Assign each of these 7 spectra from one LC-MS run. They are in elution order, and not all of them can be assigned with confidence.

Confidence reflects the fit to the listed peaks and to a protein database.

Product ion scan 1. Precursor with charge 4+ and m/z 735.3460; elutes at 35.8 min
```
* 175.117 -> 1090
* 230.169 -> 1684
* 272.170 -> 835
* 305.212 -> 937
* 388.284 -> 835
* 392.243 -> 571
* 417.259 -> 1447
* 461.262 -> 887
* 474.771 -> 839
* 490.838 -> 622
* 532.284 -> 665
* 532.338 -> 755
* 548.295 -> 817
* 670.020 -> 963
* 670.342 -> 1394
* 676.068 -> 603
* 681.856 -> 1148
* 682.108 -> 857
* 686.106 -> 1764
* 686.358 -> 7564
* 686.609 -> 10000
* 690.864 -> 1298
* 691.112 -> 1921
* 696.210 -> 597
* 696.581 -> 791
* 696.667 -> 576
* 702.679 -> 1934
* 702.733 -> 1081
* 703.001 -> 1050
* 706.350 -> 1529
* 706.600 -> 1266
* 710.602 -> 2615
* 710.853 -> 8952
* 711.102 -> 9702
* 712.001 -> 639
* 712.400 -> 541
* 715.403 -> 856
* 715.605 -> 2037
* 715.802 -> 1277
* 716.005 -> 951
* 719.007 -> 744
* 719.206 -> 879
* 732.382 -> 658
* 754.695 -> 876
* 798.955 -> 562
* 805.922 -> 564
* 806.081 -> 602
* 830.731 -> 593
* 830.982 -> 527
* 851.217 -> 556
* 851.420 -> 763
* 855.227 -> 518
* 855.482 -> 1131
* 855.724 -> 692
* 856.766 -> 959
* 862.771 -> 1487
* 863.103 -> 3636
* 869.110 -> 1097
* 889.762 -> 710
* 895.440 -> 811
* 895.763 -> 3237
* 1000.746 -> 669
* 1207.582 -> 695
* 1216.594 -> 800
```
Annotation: precursor-H3PO4^4+i (711.102); precursor-H3PO4^4 (710.853); y4^2 (417.259); y1 (175.117); cleaved tag (305.212); b2-H3PO4 (461.262); y5^2 (474.771); y2 (272.170); b3-H3PO4 (548.295); y6^2 (532.284); b1 (392.243); b10-H3PO4^2 (805.922)
Peptide: (tmtpro)-SS(ph)SISEEK(tmtpro)GDS(ph)DDEK(tmtpro)PR [low, 50%]; or (tmtpro)-SSS(ph)ISEEK(tmtpro)GDS(ph)DDEK(tmtpro)PR [very low, 15%]; or (tmtpro)-SS(ph)SIS(ph)EEK(tmtpro)GDSDDEK(tmtpro)PR [very low, 15%]; or (tmtpro)-SSSIS(ph)EEK(tmtpro)GDS(ph)DDEK(tmtpro)PR [very low, 10%]
The site of the modification is ambiguous.

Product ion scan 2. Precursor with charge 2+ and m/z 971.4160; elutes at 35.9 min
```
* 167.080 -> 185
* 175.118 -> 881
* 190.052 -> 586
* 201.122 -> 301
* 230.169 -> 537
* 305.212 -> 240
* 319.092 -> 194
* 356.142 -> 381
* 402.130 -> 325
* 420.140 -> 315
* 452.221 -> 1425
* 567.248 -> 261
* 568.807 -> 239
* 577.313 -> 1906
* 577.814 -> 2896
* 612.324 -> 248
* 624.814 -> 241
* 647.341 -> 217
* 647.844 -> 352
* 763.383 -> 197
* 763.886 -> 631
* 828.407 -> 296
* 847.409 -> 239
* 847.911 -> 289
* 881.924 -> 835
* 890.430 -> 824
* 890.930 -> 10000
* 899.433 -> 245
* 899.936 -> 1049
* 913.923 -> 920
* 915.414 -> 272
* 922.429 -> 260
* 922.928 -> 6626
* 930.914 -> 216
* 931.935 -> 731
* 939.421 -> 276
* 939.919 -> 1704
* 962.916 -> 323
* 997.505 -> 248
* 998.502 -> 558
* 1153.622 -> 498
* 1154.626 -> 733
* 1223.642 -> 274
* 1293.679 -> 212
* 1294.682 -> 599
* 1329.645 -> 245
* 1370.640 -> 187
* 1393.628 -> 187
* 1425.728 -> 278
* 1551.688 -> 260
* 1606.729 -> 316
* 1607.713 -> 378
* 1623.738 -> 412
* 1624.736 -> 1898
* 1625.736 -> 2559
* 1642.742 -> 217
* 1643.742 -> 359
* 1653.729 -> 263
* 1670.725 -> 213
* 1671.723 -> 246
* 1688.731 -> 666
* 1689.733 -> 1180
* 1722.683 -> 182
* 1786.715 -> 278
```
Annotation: y7^2 (577.313); y3 (452.221); y1 (175.118); b1 (190.052); y7 (1153.622); y11 (1623.738); b3-CH4SO (356.142); b3-H2O (402.130); b3 (420.140); precursor-CH4SO^2 (939.421); y4 (567.248); precursor-H3PO4^2 (922.429); cleaved tag (305.212); y9-H3PO4^2 (647.341); y9-H3PO4 (1293.679); y11-H3PO4^2 (763.383); b2 (319.092)
Peptide: (ac)-M(ox)ETMAS(ph)PGK(tmtpro)DNYR [very high, 99%]
Mods: acetylation on the N-terminus, oxidation on M1, phosphorylation on S6 and a TMTpro tag on K9; Elemental formula: C71[13C]7H126N19[15N]2O30PS2; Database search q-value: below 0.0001

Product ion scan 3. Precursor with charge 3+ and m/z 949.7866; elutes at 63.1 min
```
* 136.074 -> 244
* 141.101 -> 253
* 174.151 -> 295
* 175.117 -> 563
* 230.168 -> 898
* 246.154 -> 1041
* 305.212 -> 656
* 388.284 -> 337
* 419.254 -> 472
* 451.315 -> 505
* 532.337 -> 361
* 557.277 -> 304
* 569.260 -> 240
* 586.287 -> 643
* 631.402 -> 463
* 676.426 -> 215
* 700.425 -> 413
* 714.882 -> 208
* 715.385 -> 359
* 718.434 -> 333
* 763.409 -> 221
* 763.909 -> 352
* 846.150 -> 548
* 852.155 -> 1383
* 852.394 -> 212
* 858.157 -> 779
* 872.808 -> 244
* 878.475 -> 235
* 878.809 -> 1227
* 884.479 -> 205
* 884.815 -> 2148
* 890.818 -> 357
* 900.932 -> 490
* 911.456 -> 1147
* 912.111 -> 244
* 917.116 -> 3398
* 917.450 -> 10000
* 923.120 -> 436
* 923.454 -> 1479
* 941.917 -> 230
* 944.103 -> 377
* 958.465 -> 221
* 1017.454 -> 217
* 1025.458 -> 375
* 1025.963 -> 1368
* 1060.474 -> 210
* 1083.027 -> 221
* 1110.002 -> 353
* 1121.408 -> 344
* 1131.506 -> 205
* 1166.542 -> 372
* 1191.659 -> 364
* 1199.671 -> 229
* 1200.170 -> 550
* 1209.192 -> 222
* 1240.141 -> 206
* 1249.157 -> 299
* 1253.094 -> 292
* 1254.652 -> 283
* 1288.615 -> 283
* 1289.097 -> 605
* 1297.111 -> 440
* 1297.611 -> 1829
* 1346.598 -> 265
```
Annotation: precursor-H3PO4^3+i (917.450); precursor-H3PO4^3 (917.116); y2 (246.154); cleaved tag (305.212); y6 (586.287); y1 (175.117); b1 (419.254); b3 (631.402); b4-H3PO4 (700.425); precursor-NH3^3 (944.103); y18^2 (1025.458); b2 (532.337); y10^2 (557.277); immonium Y (136.074); y6-NH3 (569.260); b16^2 (1131.506)
Peptide: (tmtpro)-NLVS(ph)PAYC(cam)TQESREEIPGGEAR [low, 45%]; or (tmtpro)-NLVSPAYC(cam)TQES(ph)REEIPGGEAR [very low, 20%]; or (tmtpro)-NLVSPAY(ph)C(cam)TQESREEIPGGEAR [very low, 20%]; or (tmtpro)-NLVSPAYC(cam)T(ph)QESREEIPGGEAR [very low, 5%]
The site of the modification is ambiguous.

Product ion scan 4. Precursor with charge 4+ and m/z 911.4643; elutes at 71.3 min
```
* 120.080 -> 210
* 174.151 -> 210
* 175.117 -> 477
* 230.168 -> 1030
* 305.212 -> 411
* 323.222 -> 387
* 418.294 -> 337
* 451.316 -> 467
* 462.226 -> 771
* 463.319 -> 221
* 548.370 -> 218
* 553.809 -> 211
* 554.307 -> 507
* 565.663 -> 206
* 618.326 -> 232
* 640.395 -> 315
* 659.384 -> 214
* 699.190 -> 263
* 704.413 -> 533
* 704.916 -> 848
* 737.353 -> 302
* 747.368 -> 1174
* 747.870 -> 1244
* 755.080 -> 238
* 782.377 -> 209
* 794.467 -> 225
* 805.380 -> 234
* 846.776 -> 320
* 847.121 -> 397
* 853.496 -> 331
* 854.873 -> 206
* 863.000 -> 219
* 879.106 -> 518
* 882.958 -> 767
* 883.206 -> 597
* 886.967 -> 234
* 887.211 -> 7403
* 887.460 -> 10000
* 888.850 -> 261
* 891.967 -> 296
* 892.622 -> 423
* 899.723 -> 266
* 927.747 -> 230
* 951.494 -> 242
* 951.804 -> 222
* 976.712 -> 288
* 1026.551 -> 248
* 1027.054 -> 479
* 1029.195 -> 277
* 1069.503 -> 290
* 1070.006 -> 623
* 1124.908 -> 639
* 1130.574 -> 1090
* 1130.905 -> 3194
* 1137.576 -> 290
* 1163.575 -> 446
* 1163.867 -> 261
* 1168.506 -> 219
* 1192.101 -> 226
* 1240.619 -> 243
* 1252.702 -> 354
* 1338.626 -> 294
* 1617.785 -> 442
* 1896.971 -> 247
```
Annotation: y10^2+i (747.870); y10^2 (747.368); b7^2+i (704.916); y4 (462.226); y16-H3PO4^2+i (1070.006); b7^2 (704.413); b13-H3PO4^2+i (1027.054); y1 (175.117); cleaved tag (305.212); b1 (418.294); y16-H3PO4^2 (1069.503); b13-H3PO4^2 (1026.551); precursor-H3PO4^4 (886.967); y8^2 (618.326); b9-H2O^2 (794.467); y7^2 (553.809)
Peptide: (tmtpro)-LLK(tmtpro)EGEEPTVYS(ph)DEEEPK(tmtpro)DESAR [low, 50%]; or (tmtpro)-LLK(tmtpro)EGEEPT(ph)VYSDEEEPK(tmtpro)DESAR [low, 40%]
The site of the modification is ambiguous.

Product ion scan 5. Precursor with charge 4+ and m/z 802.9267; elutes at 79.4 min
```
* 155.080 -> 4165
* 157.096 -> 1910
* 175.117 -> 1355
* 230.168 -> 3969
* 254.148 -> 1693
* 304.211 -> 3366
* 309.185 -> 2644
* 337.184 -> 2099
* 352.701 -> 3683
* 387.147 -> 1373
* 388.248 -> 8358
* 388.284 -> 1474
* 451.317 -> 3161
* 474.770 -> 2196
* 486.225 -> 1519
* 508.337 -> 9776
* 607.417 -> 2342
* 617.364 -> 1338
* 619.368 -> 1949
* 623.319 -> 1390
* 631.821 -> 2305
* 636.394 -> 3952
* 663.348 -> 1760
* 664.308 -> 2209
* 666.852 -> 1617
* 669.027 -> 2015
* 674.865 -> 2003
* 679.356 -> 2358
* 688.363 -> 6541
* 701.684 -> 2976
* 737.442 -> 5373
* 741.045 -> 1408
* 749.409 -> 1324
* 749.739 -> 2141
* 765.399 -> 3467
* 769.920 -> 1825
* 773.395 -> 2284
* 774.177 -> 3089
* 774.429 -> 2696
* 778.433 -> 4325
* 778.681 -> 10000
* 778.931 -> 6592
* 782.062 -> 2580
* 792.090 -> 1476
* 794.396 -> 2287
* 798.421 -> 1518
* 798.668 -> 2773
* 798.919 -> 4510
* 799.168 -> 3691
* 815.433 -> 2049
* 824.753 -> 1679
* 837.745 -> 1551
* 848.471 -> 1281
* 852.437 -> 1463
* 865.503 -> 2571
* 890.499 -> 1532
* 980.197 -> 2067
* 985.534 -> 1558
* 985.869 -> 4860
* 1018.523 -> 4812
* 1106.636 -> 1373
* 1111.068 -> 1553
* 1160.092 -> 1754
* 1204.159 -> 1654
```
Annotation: precursor-H3PO4^4+i (778.681); y2 (508.337); precursor-H3PO4^4+2i (778.931); y4 (737.442); precursor-NH3^4+i (798.919); precursor-H3PO4^4 (778.433); y3 (636.394); precursor-NH3^4+2i (799.168); b4-H3PO4^2 (352.701); y1 (451.317); b13^3 (701.684); precursor-NH3^4 (798.668); b3-H3PO4^2 (309.185); b15^3 (782.062); y5 (865.503); b9^2 (664.308); y3-NH3 (619.368); b12^3 (663.348); b16^3 (824.753); y16^2 (1204.159); QQTQ internal (486.225); precursor-H2O^4 (798.421); y7 (1106.636); b3-H3PO4 (617.364); y5-NH3 (848.471)
Peptide: (tmtpro)-RSS(ph)SPAELDLK(tmtpro)DDLQQTQGK(tmtpro) [low, 45%]; or (tmtpro)-RSSS(ph)PAELDLK(tmtpro)DDLQQTQGK(tmtpro) [very low, 35%]; or (tmtpro)-RS(ph)SSPAELDLK(tmtpro)DDLQQTQGK(tmtpro) [very low, 15%]
The site of the modification is ambiguous.

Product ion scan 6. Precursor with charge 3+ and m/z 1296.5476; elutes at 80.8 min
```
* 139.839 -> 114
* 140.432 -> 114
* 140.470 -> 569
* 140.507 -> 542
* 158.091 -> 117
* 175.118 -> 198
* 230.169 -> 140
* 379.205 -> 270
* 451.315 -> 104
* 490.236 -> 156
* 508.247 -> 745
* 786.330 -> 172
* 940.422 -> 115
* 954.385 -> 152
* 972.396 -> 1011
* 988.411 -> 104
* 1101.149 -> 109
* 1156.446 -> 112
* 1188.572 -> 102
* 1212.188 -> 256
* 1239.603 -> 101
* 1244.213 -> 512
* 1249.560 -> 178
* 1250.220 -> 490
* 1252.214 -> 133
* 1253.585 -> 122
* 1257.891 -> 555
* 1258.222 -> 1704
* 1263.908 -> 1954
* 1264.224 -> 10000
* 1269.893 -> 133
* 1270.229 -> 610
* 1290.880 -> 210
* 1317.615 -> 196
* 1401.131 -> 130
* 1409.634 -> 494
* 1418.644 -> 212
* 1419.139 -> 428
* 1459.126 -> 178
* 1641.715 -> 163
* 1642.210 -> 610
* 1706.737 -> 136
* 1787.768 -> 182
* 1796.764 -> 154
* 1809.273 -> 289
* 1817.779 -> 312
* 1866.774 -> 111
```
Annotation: y8 (972.396); y4 (508.247); b26-H3PO4^2+i (1642.210); b22-H3PO4^2 (1409.634); y3 (379.205); precursor-NH3^3 (1290.880); y1 (175.118); b20^2 (1317.615); y6 (786.330); b26-H3PO4^2 (1641.715); y4-H2O (490.236); y8-H2O (954.385); y1-NH3 (158.091); y10-H3PO4 (1156.446); y16-H3PO4^2 (988.411); b18^2 (1188.572)
Peptide: (tmtpro)-TGYGGGFNERENVEYIEREES(ph)DGEYDEFGR [high, 90%]
Mods: a TMTpro tag on the N-terminus and phosphorylation on S21; Elemental formula: C157[13C]7H237N42[15N]2O64P; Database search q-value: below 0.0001

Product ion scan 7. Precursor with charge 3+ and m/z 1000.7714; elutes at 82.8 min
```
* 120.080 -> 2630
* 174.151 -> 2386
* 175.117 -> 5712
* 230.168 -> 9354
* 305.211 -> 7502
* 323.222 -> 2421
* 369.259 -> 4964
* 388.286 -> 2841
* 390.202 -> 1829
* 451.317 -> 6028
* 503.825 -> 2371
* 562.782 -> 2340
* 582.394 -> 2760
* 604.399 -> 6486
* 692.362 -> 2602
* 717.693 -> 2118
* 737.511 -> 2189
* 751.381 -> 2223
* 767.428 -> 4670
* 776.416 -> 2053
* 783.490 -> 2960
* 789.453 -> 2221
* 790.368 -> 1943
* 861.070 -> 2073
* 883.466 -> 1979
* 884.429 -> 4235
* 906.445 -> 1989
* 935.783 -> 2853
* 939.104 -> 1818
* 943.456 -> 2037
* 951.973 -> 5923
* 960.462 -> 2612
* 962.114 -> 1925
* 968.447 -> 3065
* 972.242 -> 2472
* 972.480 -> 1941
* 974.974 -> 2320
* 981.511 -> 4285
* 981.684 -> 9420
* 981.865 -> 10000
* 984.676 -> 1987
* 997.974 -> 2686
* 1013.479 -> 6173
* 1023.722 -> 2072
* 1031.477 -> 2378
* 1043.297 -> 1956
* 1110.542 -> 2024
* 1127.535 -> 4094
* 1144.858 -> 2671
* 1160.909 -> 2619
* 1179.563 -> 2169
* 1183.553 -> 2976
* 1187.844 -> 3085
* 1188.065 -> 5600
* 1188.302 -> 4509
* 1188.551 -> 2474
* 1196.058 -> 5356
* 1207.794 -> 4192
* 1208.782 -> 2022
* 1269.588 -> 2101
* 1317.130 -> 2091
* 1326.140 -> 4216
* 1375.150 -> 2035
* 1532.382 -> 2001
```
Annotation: y14-H3PO4^2 (884.429); b3 (692.362); b4^2 (390.202)
Peptide: (tmtpro)-YSHSY(ph)LS(ph)DSDTEAK(tmtpro)LTETNA [very low, 15%]; or (tmtpro)-YSHSY(ph)LSDS(ph)DTEAK(tmtpro)LTETNA [very low, 10%]; or (tmtpro)-YSHSYLS(ph)DS(ph)DTEAK(tmtpro)LTETNA [very low, 5%]; or none of these [moderate, 70%]
The site of the modification is ambiguous.

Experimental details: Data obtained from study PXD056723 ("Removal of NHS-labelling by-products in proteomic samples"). Species in the dataset: Homo sapiens and Bos taurus. Conditions of this sample: strain: Expi293; material: cell line tryptic peptides; treatment: pooled quench conditions; extract: phosphopeptide enriched (Zr IMAC); pooled channels: Tris, hydroxylamine, methylamine quench. Cleaved with trypsin. MS/MS on Orbitrap Ascend, fragmentation by HCD.